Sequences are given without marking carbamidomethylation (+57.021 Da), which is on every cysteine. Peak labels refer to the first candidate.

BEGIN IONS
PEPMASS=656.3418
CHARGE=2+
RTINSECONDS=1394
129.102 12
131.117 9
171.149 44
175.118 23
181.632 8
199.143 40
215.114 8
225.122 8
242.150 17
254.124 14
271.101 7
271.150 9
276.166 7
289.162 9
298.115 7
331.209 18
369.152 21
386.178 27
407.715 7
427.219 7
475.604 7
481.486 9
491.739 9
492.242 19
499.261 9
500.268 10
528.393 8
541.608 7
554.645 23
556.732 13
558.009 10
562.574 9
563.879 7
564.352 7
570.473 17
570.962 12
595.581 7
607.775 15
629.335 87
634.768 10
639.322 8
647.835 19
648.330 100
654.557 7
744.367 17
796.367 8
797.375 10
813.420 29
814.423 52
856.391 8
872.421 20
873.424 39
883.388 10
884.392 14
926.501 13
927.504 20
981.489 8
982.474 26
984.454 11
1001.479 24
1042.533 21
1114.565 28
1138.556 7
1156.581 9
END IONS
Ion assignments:
* 175.118 = y1+
* 331.209 = y3+
* 813.420 = y8+
* 926.501 = y9+
* 271.150 = b2+
* 386.178 = b3+
* 499.261 = b4+
* 215.114 = y2-NH3+
* 254.124 = b2-NH3+
* 369.152 = b3-NH3+
* 647.835 = precursor-NH3++
Candidate: NRDLPGQAEVGR (0.90)
Modified residues: none; Formula: C53H90N20O19; Error: -0.0 ppm; Explained intensity: 17%; Backbone bonds with an ion: 5 of 11; Species: Mus musculus; Precursor neutral mass: 1310.669 Da; Order taken from the database: N1-R2, P5-E9, V10-G11

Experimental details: The sample under study is from Mus musculus. Recorded for this sample: material: keratinocytes; genotype: Cre-inducible TurboID-MAP3K1 transgenic. Protease: trypsin. The peptide ions were fragmented by HCD; the mass spectrometer was Orbitrap Eclipse.